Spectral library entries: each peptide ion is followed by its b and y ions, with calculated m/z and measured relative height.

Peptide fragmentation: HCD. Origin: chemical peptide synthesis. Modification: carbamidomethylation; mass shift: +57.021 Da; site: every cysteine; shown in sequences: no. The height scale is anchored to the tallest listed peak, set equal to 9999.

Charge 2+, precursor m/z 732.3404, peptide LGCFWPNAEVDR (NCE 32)
171.113	200 b2,
175.119	1000 y1,
290.146	100 y2,
331.143	1899 b3,
389.214	300 y3,
400.698	200 y7++,
478.212	200 b4,
493.738	200 y8++,
518.257	300 y4,
589.294	300 y5,
664.291	400 b5,
703.337	500 y6,
800.390	9999 y7,
986.469	2400 y8,
1133.537	1300 y9,
1350.590	200 y11

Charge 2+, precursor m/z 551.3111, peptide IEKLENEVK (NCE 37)
147.113	5698 y1,
243.134	7299 b2,
246.181	5698 y2,
371.229	1899 b3,
375.224	600 y3,
428.724	200 b7++,
430.248	4099 y7++,
484.313	1300 b4,
489.267	4099 y4,
494.769	900 y8++,
613.356	400 b5,
618.309	6000 y5,
727.398	400 b6,
731.393	9999 y6,
856.441	700 b7,
859.488	8900 y7,
955.509	100 b8,
988.531	2900 y8

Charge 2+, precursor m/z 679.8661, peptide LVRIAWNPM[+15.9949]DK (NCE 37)
147.113	1600 y1,
213.160	500 b2,
262.140	2300 y2,
369.261	1100 b3,
409.175	500 y3,
427.256	600 b7++,
475.782	200 b8++,
482.345	300 b4,
506.228	2300 y4,
553.382	1000 b5,
620.271	200 y5,
739.461	1999 b6,
853.504	9999 b7,
950.557	300 b8,
1097.592	200 b9

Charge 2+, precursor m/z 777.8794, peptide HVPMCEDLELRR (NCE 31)
175.119	1400 y1,
237.135	5000 b2,
444.304	400 y3,
659.816	9999 y10++,
686.431	1300 y5,
709.350	1100 y11++,
801.458	200 y6,
869.328	600 b7,
1090.531	100 y8,
1111.455	200 b9,
1318.624	3899 y10,
1380.640	500 b11